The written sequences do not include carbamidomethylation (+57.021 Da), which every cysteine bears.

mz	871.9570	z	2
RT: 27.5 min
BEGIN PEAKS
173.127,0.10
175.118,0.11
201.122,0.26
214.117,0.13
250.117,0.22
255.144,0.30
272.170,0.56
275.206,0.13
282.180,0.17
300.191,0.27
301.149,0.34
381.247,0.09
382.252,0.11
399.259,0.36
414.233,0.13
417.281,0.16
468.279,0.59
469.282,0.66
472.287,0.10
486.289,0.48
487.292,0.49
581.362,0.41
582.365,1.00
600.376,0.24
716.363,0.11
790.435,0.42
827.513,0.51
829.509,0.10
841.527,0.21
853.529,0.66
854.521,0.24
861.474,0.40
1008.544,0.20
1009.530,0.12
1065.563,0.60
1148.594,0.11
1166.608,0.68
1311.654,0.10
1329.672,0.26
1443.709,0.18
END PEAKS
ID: ISVNYTGFAGTSQAAKK (fairly high)
PTMs: none; Precursor error: -0.3 ppm; Intensity explained: 37%; Bonds covered: 10 of 16; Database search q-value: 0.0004; Protein's organism: Flavobacterium johnsoniae; Neutral mass: 1741.899 Da
Annotated peaks: a2 173.127; b2 201.122; y2 275.206; b3-H2O 282.180; b3 300.191; int. SVN 301.149; b4 414.233; y4 417.281; y8 790.435; y9 861.474; y10 1008.544; y11 1065.563; y12-H2O 1148.594; y12 1166.608; y13-H2O 1311.654; y13 1329.672; y14 1443.709

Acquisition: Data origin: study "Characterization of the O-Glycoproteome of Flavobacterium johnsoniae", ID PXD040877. Sample from Flavobacterium johnsoniae UW101. Digestion enzyme: trypsin. Tandem mass spectra were obtained on Orbitrap Fusion Lumos.